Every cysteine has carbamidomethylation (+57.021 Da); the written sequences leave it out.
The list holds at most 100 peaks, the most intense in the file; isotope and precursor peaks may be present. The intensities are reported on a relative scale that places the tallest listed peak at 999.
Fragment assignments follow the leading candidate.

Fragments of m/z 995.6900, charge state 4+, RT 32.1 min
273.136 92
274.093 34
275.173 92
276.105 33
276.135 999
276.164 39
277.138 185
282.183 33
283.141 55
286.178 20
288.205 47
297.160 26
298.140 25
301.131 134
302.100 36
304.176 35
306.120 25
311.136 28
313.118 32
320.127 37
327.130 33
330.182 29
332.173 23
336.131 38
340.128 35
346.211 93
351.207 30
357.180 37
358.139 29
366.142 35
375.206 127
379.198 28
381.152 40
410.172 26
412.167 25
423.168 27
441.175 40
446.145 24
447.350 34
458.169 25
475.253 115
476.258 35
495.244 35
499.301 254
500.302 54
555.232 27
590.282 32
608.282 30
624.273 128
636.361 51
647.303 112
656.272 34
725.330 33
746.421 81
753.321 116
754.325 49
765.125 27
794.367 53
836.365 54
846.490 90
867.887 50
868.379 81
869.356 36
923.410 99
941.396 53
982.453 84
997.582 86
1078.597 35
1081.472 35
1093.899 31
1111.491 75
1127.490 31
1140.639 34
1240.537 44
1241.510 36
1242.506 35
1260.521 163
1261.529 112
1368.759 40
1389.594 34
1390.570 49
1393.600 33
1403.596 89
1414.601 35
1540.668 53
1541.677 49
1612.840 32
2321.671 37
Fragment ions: 275.17 [y2], 276.14 [b2], 277.14 [b2 M+1], 286.18 [VSV internal], 302.10 [ADD internal], 320.13 [FGD internal], 332.17 [PPH internal], 340.13 [NEN-H2O internal], 346.21 [y3], 357.18 [INE internal], 358.14 [NEN internal], 375.21 [b3], 381.15 [ENH internal], 441.18 [HESS internal], 475.25 [y4], 476.26 [y4 M+1], 590.28 [y5], 647.30 [y6], 656.27 [PHYEE internal], 753.32 [PPHYEE internal], 754.33 [PPHYEE internal M+1], 794.37 [y7], 867.89 [y15 2+], 982.45 [y9], 1111.49 [y10], 1240.54 [y11], 1403.60 [y12], 1540.67 [y13], 1541.68 [y13 M+1]
Peptide: FQVSVINENHESSAAADDNTDPPHYEETSFGDEAQK at M+1
Estimated probability: 0.85
Formula: C168H244N46O67
Theoretical neutral mass: 3977.7100 Da
Explained intensity: 48%
Bond coverage: 14 of 35
Residues whose order the peaks leave open: F1-Q2, S4-D21, T28-S29, Q35-K36

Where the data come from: The sample originates from Homo sapiens. Sample conditions: material: urinary exosomes. Digestion was done with trypsin. Ions fragmented via HCD.